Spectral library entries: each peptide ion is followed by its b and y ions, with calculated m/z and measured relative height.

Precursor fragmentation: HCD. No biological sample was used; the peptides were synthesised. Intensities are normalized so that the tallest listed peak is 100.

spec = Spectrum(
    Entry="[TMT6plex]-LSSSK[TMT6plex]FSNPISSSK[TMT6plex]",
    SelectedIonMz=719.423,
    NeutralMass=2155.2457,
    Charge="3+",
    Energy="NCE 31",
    m_z=np.array([343.254, 376.276, 424.258, 430.286, 463.308, 481.308, 517.318, 550.340, 554.842, 598.358, 604.350, 637.372, 655.379, 703.906, 750.456, 760.448, 776.959, 803.964, 820.475, 847.509, 863.991, 890.996, 907.507, 961.552, 1048.584, 1108.677, 1195.652, 1309.752]),
    i=np.array([15, 11, 7, 5, 12, 10, 2, 18, 15, 18, 3, 61, 100, 18, 10, 36, 3, 13, 3, 58, 7, 3, 24, 10, 9, 2, 6, 10]),
    ann=["b1", "y1", "y6^2", "b2", "y2", "b5^2", "b3", "y3", "b6^2", "b7^2", "b4", "y4", "b8^2", "b9^2", "y5", "b10^2", "y10^2", "b11^2", "y11^2", "y6", "y12^2", "b13^2", "y13^2", "y7", "y8", "b6", "y9", "b8"]
)

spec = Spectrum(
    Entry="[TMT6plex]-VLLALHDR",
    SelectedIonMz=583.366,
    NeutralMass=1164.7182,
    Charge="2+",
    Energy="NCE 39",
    m_z=np.array([175.119, 290.146, 329.239, 427.205, 438.797, 442.323, 496.311, 540.289, 555.407, 611.326, 626.444, 724.410, 739.528, 837.494, 876.587, 991.614]),
    i=np.array([100, 6, 38, 7, 5, 25, 13, 5, 29, 13, 60, 14, 34, 32, 3, 19]),
    ann=["y1", "y2", "b1", "y3", "b6^2", "b2", "b7^2", "y4", "b3", "y5", "b4", "y6", "b5", "y7", "b6", "b7"]
)

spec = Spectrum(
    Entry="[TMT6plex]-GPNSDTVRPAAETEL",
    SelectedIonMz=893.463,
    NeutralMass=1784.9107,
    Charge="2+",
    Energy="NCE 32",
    m_z=np.array([261.145, 287.192, 362.192, 384.244, 491.235, 498.287, 528.785, 577.312, 585.319, 612.830, 648.349, 700.346, 712.870, 730.362, 750.370, 763.394, 801.394, 827.915, 886.463, 900.462, 985.531, 1056.564, 1086.579, 1201.606, 1224.653, 1288.638, 1499.734]),
    i=np.array([3, 48, 4, 3, 3, 9, 36, 1, 8, 5, 9, 100, 53, 23, 4, 19, 17, 73, 12, 21, 7, 16, 71, 7, 3, 9, 24]),
    ann=["y2", "b1", "y3", "b2", "y4", "b3", "b8^2", "b9^2", "b4", "b10^2", "b11^2", "b5", "b12^2", "y7", "y14^2", "b13^2", "b6", "b14^2", "y8", "b7", "y9", "b8", "y10", "y11", "b10", "y12", "y14"]
)

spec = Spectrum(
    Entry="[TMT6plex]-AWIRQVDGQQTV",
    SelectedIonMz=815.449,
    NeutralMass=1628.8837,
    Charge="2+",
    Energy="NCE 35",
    m_z=np.array([118.086, 219.134, 301.207, 347.193, 487.287, 492.303, 549.817, 578.327, 600.371, 642.357, 706.386, 756.472, 756.910, 884.530, 983.599, 1030.528, 1098.626, 1143.612, 1155.647, 1283.706, 1329.691, 1411.764]),
    i=np.array([5, 11, 20, 2, 13, 4, 100, 5, 12, 21, 36, 4, 11, 1, 2, 3, 9, 3, 3, 7, 6, 2]),
    ann=["y1", "y2", "b1", "y3", "b2", "b6^2", "b7^2", "b8^2", "b3", "b9^2", "b10^2", "b4", "b11^2", "b5", "b6", "y9", "b7", "y10", "b8", "b9", "y11", "b10"]
)

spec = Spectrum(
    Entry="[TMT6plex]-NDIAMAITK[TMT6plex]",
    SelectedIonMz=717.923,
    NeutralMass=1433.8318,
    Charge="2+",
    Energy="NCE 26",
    m_z=np.array([344.213, 376.276, 459.240, 477.323, 572.324, 590.407, 643.361, 661.445, 774.402, 792.485, 845.439, 863.522, 958.523, 976.606, 1059.571, 1091.633]),
    i=np.array([19, 31, 100, 46, 46, 27, 40, 41, 33, 32, 38, 59, 35, 64, 15, 16]),
    ann=["b1", "y1", "b2", "y2", "b3", "y3", "b4", "y4", "b5", "y5", "b6", "y6", "b7", "y7", "b8", "y8"]
)

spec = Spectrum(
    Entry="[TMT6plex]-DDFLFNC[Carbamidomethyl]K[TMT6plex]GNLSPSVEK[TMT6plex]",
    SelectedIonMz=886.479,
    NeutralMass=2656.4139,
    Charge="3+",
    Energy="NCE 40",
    m_z=np.array([345.197, 376.276, 394.739, 460.224, 505.318, 604.387, 607.292, 691.419, 720.377, 749.892, 758.959, 778.403, 788.472, 835.424, 867.445, 875.504, 891.966, 895.995, 935.482, 981.488, 988.588, 1102.631, 1141.519, 1159.652]),
    i=np.array([31, 51, 1, 100, 26, 11, 36, 10, 29, 3, 2, 4, 40, 17, 12, 15, 4, 1, 3, 9, 4, 2, 3, 4]),
    ann=["b1", "y1", "y5^2", "b2", "y2", "y3", "b3", "y4", "b4", "b8^2", "y10^2", "b9^2", "y5", "b10^2", "b5", "y6", "b11^2", "y12^2", "b12^2", "b6", "y7", "y8", "b7", "y9"]
)

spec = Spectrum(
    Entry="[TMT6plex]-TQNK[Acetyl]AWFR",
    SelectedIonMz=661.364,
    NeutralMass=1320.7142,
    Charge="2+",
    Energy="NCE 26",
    m_z=np.array([175.119, 322.187, 331.218, 372.216, 407.735, 459.276, 500.774, 508.267, 573.319, 579.304, 743.425, 814.462, 863.452, 991.511, 1000.541, 1147.610]),
    i=np.array([100, 22, 45, 33, 17, 15, 15, 10, 14, 26, 38, 100, 15, 28, 56, 30]),
    ann=["y1", "y2", "b1", "b4^2", "b5^2", "b2", "b6^2", "y3", "b3", "y4", "b4", "b5", "y6", "y7", "b6", "b7"]
)

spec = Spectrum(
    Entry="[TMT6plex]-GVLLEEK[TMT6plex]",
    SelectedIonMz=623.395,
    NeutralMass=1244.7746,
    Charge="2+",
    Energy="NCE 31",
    m_z=np.array([287.192, 376.276, 386.260, 499.344, 505.318, 612.428, 634.361, 741.471, 747.445, 860.529, 870.513, 959.597]),
    i=np.array([36, 78, 100, 83, 75, 73, 81, 58, 70, 78, 39, 18]),
    ann=["b1", "y1", "b2", "b3", "y2", "b4", "y3", "b5", "y4", "y5", "b6", "y6"]
)

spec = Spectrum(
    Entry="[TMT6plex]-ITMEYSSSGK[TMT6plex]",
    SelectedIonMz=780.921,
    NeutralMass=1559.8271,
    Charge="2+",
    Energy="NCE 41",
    m_z=np.array([343.254, 376.276, 433.297, 444.302, 520.329, 575.342, 607.361, 694.393, 704.385, 857.457, 867.448, 954.480, 986.499, 1041.512, 1117.540, 1185.566, 1218.587]),
    i=np.array([100, 71, 40, 85, 30, 41, 32, 41, 73, 25, 22, 8, 14, 6, 9, 5, 10]),
    ann=["b1", "y1", "y2", "b2", "y3", "b3", "y4", "y5", "b4", "y6", "b5", "b6", "y7", "b7", "y8", "b9", "y9"]
)

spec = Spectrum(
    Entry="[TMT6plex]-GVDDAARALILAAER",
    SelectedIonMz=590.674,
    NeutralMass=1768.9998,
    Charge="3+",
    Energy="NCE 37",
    m_z=np.array([175.119, 287.192, 375.199, 386.260, 446.236, 457.748, 493.267, 501.287, 549.809, 559.320, 577.854, 606.351, 616.314, 635.367, 662.893, 672.404, 687.351, 692.881, 698.411, 733.930, 758.388, 785.488, 798.451, 856.525]),
    i=np.array([39, 2, 4, 2, 10, 12, 2, 24, 6, 18, 100, 14, 53, 33, 14, 12, 10, 2, 22, 16, 4, 8, 18, 12]),
    ann=["y1", "b1", "y3", "b2", "y4", "b7^2", "b8^2", "b3", "b9^2", "y5", "y11^2", "b10^2", "b4", "y12^2", "b11^2", "y6", "b5", "y13^2", "b12^2", "b13^2", "b6", "y7", "b14^2", "y8"]
)

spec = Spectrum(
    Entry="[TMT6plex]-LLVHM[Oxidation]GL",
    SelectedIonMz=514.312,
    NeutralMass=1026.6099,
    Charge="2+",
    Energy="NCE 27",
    m_z=np.array([132.102, 189.123, 336.159, 343.254, 346.736, 420.254, 448.765, 456.338, 473.218, 555.407, 572.286, 692.466]),
    i=np.array([2, 2, 38, 3, 71, 100, 41, 10, 13, 44, 2, 40]),
    ann=["y1", "y2", "y3", "b1", "b4^2", "b5^2", "b6^2", "b2", "y4", "b3", "y5", "b4"]
)

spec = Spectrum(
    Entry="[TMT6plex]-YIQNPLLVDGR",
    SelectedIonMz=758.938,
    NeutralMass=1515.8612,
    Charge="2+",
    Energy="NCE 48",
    m_z=np.array([175.119, 232.140, 280.164, 347.167, 393.234, 446.236, 506.318, 559.320, 634.376, 748.419, 769.457, 845.472, 883.500, 958.556, 1124.642]),
    i=np.array([20, 100, 2, 4, 55, 3, 26, 3, 27, 34, 7, 2, 1, 2, 1]),
    ann=["y1", "y2", "y5^2", "y3", "b1", "y4", "b2", "y5", "b3", "b4", "y7", "b5", "y8", "b6", "y10"]
)

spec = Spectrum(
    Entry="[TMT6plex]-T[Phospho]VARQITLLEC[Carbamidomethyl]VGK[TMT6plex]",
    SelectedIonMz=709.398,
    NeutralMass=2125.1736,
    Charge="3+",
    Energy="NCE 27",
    m_z=np.array([346.702, 369.199, 376.276, 411.184, 433.228, 433.297, 489.770, 532.366, 540.294, 596.836, 653.378, 692.396, 695.402, 717.900, 773.453, 797.915, 808.971, 821.439, 847.449, 858.506, 875.960]),
    i=np.array([9, 13, 31, 12, 10, 98, 24, 33, 16, 41, 79, 51, 6, 100, 8, 33, 10, 28, 64, 22, 8]),
    ann=["y4^2", "b4^2", "y1", "b1", "b5^2", "y2", "b6^2", "y3", "b7^2", "b8^2", "b9^2", "y4", "y10^2", "b10^2", "y11^2", "b11^2", "y12^2", "y5", "b12^2", "y13^2", "b13^2"]
)

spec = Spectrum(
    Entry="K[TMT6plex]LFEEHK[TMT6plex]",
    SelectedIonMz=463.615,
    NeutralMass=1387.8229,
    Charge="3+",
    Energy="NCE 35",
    m_z=np.array([257.171, 321.692, 376.276, 386.214, 459.748, 471.349, 507.285, 513.335, 516.290, 618.418, 642.377, 747.460, 771.420, 876.503, 918.488]),
    i=np.array([71, 8, 100, 4, 7, 80, 7, 51, 4, 32, 22, 28, 16, 22, 7]),
    ann=["y2^2", "y3^2", "y1", "y4^2", "y5^2", "b2", "b6^2", "y2", "y6^2", "b3", "y3", "b4", "y4", "b5", "y5"]
)